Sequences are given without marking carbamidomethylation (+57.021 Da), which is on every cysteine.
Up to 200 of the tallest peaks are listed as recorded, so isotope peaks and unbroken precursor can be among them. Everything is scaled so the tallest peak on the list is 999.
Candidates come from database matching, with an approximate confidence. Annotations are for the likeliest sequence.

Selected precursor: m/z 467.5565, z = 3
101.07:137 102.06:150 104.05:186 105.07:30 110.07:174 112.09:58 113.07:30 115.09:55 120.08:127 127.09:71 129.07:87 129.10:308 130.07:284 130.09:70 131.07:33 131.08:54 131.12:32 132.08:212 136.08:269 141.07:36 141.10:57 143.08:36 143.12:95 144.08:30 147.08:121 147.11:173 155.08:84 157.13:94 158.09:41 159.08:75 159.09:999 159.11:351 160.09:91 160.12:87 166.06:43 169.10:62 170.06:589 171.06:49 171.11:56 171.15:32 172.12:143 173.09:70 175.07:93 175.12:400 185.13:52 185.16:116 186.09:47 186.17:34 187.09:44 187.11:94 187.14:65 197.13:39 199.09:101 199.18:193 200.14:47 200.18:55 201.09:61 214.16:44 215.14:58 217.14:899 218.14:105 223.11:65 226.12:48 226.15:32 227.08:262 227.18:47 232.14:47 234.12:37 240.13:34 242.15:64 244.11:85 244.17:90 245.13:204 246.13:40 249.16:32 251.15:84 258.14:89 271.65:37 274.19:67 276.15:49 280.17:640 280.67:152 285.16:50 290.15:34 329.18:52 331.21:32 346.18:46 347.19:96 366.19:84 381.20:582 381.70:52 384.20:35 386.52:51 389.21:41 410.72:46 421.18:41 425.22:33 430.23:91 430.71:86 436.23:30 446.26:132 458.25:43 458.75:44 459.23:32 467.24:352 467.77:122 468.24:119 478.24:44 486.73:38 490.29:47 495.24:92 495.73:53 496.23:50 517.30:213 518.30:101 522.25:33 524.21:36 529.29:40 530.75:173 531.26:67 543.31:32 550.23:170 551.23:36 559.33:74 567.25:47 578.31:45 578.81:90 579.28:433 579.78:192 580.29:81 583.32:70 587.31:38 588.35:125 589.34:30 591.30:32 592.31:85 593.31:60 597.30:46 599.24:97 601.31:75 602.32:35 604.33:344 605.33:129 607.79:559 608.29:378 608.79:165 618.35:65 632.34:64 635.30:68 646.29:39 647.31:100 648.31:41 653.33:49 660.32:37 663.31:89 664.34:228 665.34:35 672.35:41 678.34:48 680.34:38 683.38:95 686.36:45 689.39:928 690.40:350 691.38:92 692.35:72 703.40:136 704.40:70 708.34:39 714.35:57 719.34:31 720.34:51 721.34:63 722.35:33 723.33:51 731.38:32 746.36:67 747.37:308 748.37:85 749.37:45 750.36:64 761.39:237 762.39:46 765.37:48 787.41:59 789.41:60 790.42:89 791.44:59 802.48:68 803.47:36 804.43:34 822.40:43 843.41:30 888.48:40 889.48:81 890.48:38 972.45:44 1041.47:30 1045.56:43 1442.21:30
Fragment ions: 175.12 y1 +R, 290.15 y2 +D, 559.33 y4 +IR, 280.17 y4++, 731.38 y6 +GD, 366.19 y6++, 430.71 y7++ +E, 495.24 y8++ +E, 530.75 y9++ +A, 579.28 y10++ +P, 386.52 y10+++, 607.79 y11++ +G, 244.11 b2 +WG, 158.09 y1-NH3, 271.65 y4-NH3++, 714.35 y6-NH3, 226.12 internal GPA, 102.06 immonium E, 112.09 immonium R-NH3, 159.09 immonium W, 160.09 immonium W isotope, 280.67 y4++ isotope, 531.26 y9++ isotope, 579.78 y10++ isotope, 580.29 y10++ 2nd isotope, 608.29 y11++ isotope, 608.79 y11++ 2nd isotope
Candidates:
* WGPAEEGDIRDR (0.99)
Modified residues: none
Formula: C59H89N19O21
Calculated monoisotopic mass: 1399.6480 Da
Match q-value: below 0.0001
Measured neutral mass: 1399.648 Da
Order taken from the database: G7-D8, I9-R10

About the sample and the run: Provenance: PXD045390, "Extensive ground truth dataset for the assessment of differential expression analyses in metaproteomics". A ground-truth metaproteomics dataset built to benchmark statistical methods for differential protein abundance. Six microbes were grown in biological quadruplicate under one or two conditions (temperature, light, medium, or closely related strains) and their peptides were mixed at defined ratios into three background matrices (mouse feces, sterile corn root, gnotobiotic mouse feces), giving 13 mixes of different complexity in quadruplicate; pure cultures were also measured. Protease for the digest: trypsin. Fragmentation: HCD; instrument: Orbitrap Exploris 480.